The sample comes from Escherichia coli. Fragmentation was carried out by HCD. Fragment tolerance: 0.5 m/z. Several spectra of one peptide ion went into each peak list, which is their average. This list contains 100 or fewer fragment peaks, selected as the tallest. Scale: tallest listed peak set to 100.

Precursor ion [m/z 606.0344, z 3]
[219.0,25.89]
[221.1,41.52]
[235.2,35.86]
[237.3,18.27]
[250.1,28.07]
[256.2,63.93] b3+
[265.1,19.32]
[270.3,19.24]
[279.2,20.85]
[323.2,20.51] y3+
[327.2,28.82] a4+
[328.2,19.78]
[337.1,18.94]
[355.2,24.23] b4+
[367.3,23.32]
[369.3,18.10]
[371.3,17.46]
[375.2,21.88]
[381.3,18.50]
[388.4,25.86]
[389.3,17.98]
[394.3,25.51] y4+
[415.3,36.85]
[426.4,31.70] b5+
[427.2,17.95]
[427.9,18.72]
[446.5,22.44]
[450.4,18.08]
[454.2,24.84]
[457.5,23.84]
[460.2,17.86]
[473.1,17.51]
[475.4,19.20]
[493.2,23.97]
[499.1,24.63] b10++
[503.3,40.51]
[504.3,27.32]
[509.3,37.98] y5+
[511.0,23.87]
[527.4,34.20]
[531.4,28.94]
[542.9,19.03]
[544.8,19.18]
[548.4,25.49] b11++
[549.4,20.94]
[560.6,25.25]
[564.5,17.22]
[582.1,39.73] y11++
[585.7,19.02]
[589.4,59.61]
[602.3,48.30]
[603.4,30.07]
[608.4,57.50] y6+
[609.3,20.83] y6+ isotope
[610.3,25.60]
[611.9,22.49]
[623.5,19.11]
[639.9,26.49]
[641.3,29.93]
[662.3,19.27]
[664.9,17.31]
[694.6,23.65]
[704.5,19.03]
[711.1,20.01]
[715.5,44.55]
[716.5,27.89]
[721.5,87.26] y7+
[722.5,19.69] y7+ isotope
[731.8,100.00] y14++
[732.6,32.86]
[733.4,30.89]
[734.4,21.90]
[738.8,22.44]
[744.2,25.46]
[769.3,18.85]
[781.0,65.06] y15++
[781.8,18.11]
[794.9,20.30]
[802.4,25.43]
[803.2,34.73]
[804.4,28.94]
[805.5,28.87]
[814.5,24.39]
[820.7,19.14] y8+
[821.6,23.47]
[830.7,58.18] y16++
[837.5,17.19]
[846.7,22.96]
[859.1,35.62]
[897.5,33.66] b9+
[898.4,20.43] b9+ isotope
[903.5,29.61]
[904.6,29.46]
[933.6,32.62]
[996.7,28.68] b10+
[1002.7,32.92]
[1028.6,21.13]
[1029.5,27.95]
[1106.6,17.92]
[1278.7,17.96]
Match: GVVVAIDKDVVLVDAGL[Label:13C(6)]K
Match confidence: near certain
Molecular formula: C76[13C]6H144N20O25
Theoretical neutral mass: 1815.0813 Da
Protein: Small ribosomal subunit protein bS1 (rpsA, P0AG67)